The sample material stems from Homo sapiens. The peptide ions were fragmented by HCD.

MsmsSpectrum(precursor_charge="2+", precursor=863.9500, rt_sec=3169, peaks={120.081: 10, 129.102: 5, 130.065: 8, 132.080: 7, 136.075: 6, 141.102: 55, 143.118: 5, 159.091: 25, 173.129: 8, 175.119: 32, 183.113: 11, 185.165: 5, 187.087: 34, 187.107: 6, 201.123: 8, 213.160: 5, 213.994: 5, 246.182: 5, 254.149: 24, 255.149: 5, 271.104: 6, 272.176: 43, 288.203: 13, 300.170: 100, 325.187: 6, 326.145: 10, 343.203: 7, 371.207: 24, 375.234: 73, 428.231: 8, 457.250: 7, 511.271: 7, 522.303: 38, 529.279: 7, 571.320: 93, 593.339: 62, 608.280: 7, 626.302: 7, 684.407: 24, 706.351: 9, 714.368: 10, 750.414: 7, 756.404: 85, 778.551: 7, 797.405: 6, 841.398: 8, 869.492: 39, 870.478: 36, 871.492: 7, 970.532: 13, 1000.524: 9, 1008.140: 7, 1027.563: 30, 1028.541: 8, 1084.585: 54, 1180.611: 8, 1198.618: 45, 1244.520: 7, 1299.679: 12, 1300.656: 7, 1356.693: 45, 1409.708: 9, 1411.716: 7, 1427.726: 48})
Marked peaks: {"120.08": "imm(F)", "136.08": "imm(Y)", "159.09": "imm(W)", "173.13": "internal SL-CO", "175.12": "y1", "183.11": "internal SL-H2O", "201.12": "internal SL", "272.18": "a2", "288.20": "y2", "300.17": "b2", "371.21": "b3", "375.23": "y3", "428.23": "b4", "511.27": "b5-H2O", "522.30": "y4", "529.28": "b5", "593.34": "y5", "626.30": "b6-NH3", "714.37": "y14++", "756.40": "y6", "841.40": "b9-NH3", "869.49": "y7", "970.53": "y8", "1027.56": "y9", "1084.59": "y10", "1180.61": "y11-H2O", "1198.62": "y11", "1299.68": "y12", "1356.69": "y13", "1409.71": "y14-H2O", "1427.73": "y14"}
First choice: LWAGTNGGTIYAFSLR, probability 99%
Mods: none
Elemental formula: C80H119N21O22
Order not shown by the fragments: L1-W2